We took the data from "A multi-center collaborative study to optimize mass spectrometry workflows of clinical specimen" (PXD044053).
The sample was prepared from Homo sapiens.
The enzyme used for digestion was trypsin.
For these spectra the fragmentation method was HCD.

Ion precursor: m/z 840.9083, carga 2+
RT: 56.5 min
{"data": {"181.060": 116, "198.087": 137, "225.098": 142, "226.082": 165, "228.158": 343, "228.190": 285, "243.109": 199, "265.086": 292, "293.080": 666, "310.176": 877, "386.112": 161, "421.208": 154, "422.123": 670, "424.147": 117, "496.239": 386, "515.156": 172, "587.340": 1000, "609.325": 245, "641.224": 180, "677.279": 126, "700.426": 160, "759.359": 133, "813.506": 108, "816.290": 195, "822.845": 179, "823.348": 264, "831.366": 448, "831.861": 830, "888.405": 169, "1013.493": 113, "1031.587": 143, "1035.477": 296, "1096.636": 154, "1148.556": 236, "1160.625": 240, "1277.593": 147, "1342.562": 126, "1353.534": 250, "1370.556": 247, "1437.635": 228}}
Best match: M[Dioxidation]EEVEAM[Oxidation]LLPETLK
Reliability: 85%
Other possibilities: anything else (prob. 15%)
Modified residues: dioxidation on M1 and oxidation on M7; Chemical formula: C71H121N15O27S2; Calculated monoisotopic mass: 1679.7998 Da; Error: +1.4 ppm; Share of listed intensity explained: 30%; Bonds covered: 7 of 13; Protein: Alpha-1-antichymotrypsin (SERPINA3, P01011); Species: Homo sapiens; Measured neutral mass: 1679.802 Da
Annotation: 587.340 -> y5 | 422.123 -> b3 | 293.080 -> b2 | 265.086 -> a2 | 1160.625 -> y10 | 700.426 -> y6 | 1031.587 -> y9 | 813.506 -> y7